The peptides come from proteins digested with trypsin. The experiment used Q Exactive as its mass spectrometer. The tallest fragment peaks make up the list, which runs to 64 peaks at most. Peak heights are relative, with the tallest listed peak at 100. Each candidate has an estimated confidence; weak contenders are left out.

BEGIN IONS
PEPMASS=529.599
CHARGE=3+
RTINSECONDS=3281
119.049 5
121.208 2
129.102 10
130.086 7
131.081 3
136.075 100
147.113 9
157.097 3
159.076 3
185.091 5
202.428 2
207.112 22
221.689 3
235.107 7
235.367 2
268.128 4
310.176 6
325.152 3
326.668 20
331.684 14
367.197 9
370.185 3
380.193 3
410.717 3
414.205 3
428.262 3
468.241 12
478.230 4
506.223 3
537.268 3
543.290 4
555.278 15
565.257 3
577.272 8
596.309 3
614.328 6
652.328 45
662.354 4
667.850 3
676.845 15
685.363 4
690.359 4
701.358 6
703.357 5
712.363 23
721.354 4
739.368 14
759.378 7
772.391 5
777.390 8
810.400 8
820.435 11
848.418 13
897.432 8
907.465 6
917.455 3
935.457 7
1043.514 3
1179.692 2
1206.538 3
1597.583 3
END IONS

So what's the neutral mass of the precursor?
1585.775 Da, i.e. (m/z − 1.00728) × 3.

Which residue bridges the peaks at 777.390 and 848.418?
The separation is 71.028, consistent with alanine (A) at residue mass 71.037.

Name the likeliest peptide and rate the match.
YAGREISASPSTGYK (very high, 99%)

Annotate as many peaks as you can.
{"y1": 147.113, "y2": 310.176, "y3": 367.197, "y4": 468.241, "y5": 555.278, "y6": 652.328, "y6 2+": 326.668, "y7": 739.368, "y7 2+": 370.185, "y8": 810.400, "y9": 897.432, "y13 2+": 676.845, "y14 2+": 712.363, "b2": 235.107, "b5": 577.272, "b6": 690.359, "b7": 777.390, "b8": 848.418, "b9": 935.457, "y1-H2O": 129.102, "y1-NH3": 130.086, "y5-H2O": 537.268, "y7-H2O": 721.354, "y14-H2O 2+": 703.357, "b7-H2O": 759.378, "b7-H2O 2+": 380.193, "b9-H2O": 917.455, "a2": 207.112, "a8": 820.435, "a9": 907.465, "internal SA-CO": 131.081, "internal SP-CO": 157.097, "internal SA": 159.076, "internal SP": 185.091, "internal PSTGY": 506.223, "immonium Y": 136.075}

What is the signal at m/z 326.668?
The ion y6 2+ accounts for m/z 326.668: the last 6 residues (PSTGYK), charge 2+.

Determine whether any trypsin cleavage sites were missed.
Missed cleavages: 1; C-terminal to R4.

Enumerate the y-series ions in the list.
y1, y2, y3, y4, y5, y6, y7, y8, y9, y13 and y14.